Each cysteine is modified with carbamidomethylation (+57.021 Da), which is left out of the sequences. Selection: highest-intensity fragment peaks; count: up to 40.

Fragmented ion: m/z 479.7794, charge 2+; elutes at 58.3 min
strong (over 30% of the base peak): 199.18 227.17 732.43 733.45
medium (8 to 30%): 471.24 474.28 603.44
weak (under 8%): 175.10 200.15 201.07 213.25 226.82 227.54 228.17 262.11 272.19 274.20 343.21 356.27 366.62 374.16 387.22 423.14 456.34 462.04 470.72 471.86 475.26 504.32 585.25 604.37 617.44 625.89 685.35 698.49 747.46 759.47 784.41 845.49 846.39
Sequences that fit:
1. LIEESLVR: 99%
Modified residues: none | Chemical formula: C42H75N11O14 | Precursor mass error: -5.5 ppm | Protein match: BolA-like protein (AB1Y20_020878, A0AB34JY67) | Taxon: Prymnesium parvum | Order not fixed by the main ion series: none
Peak assignments: 732.43: y6+; 733.45: y6+ M+1; 199.18: a2+; 227.17: b2+; 603.44: y5+; 474.28: y4+; 356.27: b3+; 274.20: y2+; 175.10: y1+; 604.37: y5+ M+1; 387.22: y3+; 845.49: y7+; 585.25: y5-H2O+; 784.41: b7+; 685.35: b6+; 456.34: y4-H2O+; 475.26: y4+ M+1

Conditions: Sample source (organism): Prymnesium parvum. Sample details: strain: 12B1; material: lyophilized cell pellet; extract: tryptic peptides (urea/SDS lysate). Proteolytic enzyme: trypsin. Acquisition: CID on Orbitrap Fusion. Fragment masses are of low resolution, good to about 0.5 m/z.